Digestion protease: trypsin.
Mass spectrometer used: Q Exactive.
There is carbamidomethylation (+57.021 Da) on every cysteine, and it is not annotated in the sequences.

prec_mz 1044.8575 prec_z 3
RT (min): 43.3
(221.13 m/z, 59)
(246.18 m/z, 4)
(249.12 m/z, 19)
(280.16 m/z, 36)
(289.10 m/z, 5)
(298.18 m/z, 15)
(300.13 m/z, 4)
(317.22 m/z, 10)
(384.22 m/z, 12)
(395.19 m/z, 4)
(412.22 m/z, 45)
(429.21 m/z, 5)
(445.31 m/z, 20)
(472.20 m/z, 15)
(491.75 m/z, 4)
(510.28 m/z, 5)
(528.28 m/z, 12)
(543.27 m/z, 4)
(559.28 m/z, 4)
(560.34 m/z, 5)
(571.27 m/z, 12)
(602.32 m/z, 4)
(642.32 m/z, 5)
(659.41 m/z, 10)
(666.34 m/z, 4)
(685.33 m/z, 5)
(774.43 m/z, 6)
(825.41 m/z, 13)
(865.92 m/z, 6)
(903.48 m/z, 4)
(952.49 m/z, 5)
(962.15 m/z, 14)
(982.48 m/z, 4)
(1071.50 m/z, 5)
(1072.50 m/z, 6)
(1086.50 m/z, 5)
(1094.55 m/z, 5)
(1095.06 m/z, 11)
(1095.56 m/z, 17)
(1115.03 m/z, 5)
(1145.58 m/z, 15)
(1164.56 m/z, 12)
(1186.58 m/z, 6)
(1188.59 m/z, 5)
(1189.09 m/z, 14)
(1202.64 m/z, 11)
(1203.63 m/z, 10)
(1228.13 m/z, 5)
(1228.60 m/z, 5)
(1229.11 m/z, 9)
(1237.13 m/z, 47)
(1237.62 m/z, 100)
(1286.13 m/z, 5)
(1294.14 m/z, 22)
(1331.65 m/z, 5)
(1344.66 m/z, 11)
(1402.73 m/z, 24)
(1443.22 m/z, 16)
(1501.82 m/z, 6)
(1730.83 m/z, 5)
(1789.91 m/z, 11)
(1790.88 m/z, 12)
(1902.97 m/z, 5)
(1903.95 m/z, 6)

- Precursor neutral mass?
  3131.551 Da, obtained as 3 × (m/z − 1.00728).

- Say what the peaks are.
  y2 +VK = 246.18, y3 +A = 317.22, y4 +K = 445.31, y5 +D = 560.34, y6 +V = 659.41, y7 +D = 774.43, y8 +E = 903.48, y11 +GNK = 1202.64, y12++ +E = 666.34, y13 +A = 1402.73, y17 = 1902.97, y20++ +GEV = 1094.55, y22++ +ST = 1188.59, y23++ +P = 1237.13, y24++ +N = 1294.14, y27+++ +PTV = 962.15, b2 +TF = 249.12, b16 = 1730.83, y23-H2O++ = 1228.13, y23-NH3++ = 1228.60, b4-H2O = 429.21, b5-H2O = 528.28, b6-H2O = 642.32, a2 = 221.13, PTV-H2O internal = 280.16, PTV internal = 298.18, PTVN internal = 412.22, PSTGE internal = 472.20, PSTGEV internal = 571.27, y20++ isotope = 1095.06, y20++ 2nd isotope = 1095.56, y23-NH3++ isotope = 1229.11, y23++ isotope = 1237.62

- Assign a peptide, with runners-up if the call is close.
  1) TFPTVNPSTGEVICQVAEGNKEDVDKAVK [firm]